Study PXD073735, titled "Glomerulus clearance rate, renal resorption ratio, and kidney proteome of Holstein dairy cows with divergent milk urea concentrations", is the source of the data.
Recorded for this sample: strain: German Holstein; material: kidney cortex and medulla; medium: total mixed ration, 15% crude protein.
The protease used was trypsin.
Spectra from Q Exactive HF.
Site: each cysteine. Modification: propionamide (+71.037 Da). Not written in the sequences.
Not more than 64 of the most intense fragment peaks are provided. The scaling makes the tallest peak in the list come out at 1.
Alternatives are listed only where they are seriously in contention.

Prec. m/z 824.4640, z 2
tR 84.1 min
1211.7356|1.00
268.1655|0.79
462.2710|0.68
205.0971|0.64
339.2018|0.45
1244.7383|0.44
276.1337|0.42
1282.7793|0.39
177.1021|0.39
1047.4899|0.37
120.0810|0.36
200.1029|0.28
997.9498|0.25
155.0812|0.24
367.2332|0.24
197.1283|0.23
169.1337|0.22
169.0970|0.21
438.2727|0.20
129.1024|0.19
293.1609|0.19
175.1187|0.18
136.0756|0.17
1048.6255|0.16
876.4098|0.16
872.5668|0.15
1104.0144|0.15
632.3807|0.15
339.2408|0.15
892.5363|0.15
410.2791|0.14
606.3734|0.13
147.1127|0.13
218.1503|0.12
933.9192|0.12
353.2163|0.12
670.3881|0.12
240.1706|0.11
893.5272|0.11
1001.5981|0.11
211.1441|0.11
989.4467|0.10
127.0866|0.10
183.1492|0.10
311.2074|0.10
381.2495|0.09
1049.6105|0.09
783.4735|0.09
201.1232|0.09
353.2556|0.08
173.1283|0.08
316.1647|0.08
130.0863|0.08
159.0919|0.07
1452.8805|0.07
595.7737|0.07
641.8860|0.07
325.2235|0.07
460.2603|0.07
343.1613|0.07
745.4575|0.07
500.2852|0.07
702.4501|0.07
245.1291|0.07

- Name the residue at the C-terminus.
  Lysine (K)

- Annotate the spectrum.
  147.1127 y1+ +K, 218.1503 y2+ +A, 462.2710 y4+ +PF, 632.3807 y6+ +GI, 745.4575 y7+ +L, 892.5363 y8+ +F, 1048.6255 y10+ +GV, 1244.7383 y12+ +PV, 205.0971 b2+ +GF, 276.1337 b3+ +A, 129.1024 y1-H2O+, 130.0863 y1-NH3+, 201.1232 y2-NH3+, 177.1021 a2+, 268.1655 int. GIP, 316.1647 int. PFA, 353.2163 int. PVGV, 381.2495 int. LGIP, 500.2852 int. PVGVF, 120.0810 immonium F

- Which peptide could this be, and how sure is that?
  GFAQPVGVFLGIPFAK
Conf.: 99%

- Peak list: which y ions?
  y1, y2, y4, y6, y7, y8, y10 and y12.

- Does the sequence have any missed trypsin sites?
  It has none.